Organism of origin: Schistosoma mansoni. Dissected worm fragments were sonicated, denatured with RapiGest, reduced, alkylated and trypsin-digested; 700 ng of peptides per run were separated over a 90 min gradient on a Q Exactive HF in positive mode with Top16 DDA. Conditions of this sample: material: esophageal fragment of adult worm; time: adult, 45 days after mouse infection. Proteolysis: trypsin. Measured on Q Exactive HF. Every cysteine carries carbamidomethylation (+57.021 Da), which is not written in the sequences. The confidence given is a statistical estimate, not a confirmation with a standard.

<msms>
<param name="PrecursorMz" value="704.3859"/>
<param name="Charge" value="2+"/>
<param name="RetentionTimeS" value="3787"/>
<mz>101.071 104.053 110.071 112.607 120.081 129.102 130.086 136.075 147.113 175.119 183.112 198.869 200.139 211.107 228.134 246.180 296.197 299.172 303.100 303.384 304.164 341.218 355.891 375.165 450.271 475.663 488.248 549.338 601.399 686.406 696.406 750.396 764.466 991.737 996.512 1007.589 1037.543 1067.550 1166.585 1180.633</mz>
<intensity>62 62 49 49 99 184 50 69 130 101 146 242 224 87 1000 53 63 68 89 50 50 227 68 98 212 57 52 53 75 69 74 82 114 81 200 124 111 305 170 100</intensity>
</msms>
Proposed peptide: INIAGDQFVGFVK, almost certain
PTMs: none | Elemental formula: C66H102N16O18 | Monoisotopic mass: 1406.7558 Da | Precursor mass error: +1.0 ppm | Cleavages seen: 8 of 12 | Precursor neutral mass: 1406.757 Da
Marked peaks: [(147.113, "y1 +K"), (246.180, "y2 +V"), (450.271, "y4 +GF"), (549.338, "y5 +V"), (696.406, "y6 +F"), (996.512, "y9 +GDQ"), (1067.550, "y10 +A"), (1180.633, "y11 +I"), (228.134, "b2 +IN"), (341.218, "b3 +I"), (129.102, "y1-H2O"), (130.086, "y1-NH3"), (211.107, "b2-NH3"), (200.139, "a2"), (299.172, "internal NIA"), (304.164, "internal FVG"), (101.071, "imm(Q)"), (120.081, "imm(F)")]